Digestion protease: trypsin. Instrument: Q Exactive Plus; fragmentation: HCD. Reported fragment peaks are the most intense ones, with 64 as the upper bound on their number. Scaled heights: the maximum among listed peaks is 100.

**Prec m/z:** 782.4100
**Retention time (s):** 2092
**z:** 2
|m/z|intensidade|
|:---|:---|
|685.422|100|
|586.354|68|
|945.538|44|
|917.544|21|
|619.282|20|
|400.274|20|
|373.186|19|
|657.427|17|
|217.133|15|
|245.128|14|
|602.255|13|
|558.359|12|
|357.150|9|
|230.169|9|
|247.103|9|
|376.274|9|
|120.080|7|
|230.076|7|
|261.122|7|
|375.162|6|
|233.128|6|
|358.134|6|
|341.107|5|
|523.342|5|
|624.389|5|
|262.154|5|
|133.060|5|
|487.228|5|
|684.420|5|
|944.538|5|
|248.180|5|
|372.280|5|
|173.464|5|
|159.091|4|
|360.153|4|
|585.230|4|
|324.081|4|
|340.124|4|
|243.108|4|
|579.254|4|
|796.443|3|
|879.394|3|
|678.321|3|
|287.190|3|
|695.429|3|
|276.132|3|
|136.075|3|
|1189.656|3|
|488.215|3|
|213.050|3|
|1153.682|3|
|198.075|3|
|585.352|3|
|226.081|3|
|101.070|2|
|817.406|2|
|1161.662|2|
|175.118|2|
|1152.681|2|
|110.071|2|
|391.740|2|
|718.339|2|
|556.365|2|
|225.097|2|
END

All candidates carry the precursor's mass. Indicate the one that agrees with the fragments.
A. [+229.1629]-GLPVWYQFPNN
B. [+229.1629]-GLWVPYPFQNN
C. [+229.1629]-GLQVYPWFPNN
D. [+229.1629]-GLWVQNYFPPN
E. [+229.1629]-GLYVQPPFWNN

Candidate B, [+229.1629]-GLWVPYPFQNN.

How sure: 0.99
Ions assigned: 133.060 -> y1, 247.103 -> y2, 375.162 -> y3, 619.282 -> y5, 879.394 -> y7, 287.190 -> b1, 400.274 -> b2, 586.354 -> b3, 685.422 -> b4, 945.538 -> b6, 1189.656 -> b8, 230.076 -> y2-NH3, 357.150 -> y3-H2O, 358.134 -> y3-NH3, 602.255 -> y5-NH3, 372.280 -> a2, 558.359 -> a3, 657.427 -> a4, 917.544 -> a6, 1161.662 -> a8, 217.133 -> PF-CO internal, 233.128 -> PY-CO internal, 243.108 -> QN internal, 245.128 -> PF internal, 261.122 -> PY internal, 276.132 -> FQ internal, 373.186 -> PFQ internal, 487.228 -> PFQN internal, 101.070 -> imm(Q), 120.080 -> imm(F), 136.075 -> imm(Y), 159.091 -> imm(W), 230.169 -> tag ion